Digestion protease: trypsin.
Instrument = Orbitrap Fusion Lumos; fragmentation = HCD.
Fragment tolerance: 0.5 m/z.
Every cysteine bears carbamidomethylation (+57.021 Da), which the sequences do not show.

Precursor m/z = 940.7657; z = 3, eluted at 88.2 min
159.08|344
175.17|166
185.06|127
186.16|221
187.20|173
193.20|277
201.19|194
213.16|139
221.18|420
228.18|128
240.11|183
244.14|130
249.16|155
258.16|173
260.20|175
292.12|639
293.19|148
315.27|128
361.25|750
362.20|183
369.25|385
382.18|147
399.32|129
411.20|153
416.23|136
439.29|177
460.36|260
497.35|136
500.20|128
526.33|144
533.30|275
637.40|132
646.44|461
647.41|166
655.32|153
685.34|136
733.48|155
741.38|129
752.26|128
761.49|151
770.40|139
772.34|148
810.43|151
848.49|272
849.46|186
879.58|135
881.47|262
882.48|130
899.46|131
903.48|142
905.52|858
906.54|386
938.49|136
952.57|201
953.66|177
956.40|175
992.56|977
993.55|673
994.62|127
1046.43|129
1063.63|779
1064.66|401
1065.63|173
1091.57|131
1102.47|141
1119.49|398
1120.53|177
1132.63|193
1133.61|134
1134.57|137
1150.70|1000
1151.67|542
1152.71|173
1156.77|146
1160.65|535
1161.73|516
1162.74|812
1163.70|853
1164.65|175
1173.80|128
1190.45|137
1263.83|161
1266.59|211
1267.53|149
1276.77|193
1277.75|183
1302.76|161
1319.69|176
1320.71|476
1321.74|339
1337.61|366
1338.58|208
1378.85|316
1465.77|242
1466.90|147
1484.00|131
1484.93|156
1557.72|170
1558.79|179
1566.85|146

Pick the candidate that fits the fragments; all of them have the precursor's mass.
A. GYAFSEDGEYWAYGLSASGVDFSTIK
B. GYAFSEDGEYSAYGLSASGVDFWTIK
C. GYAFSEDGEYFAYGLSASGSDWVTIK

GYAFSEDGEYFAYGLSASGSDWVTIK, candidate C.

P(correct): 99%
Marked peaks:
mz,ion
159.08,W immonium
193.20,a2
221.18,b2
260.20,y2
292.12,b3
361.25,y3
362.20,y3 iso1
411.20,a4
439.29,b4
460.36,y4
526.33,b5
646.44,y5
647.41,y5 iso1
655.32,b6
761.49,y6
770.40,b7 or b14-H2O²⁺
848.49,y7
849.46,y7 iso1
879.58,b16²⁺
905.52,y8
906.54,y8 iso1
956.40,b9
992.56,y9
993.55,y9 iso1
1063.63,y10
1064.66,y10 iso1
1119.49,b10
1120.53,b10 iso1
1132.63,y11-H2O
1150.70,y11
1151.67,y11 iso1
1263.83,y12
1266.59,b11
1267.53,b11 iso1
1302.76,y13-H2O
1320.71,y13
1321.74,y13 iso1
1337.61,b12 or b25²⁺
1557.72,b14
1558.79,b14 iso1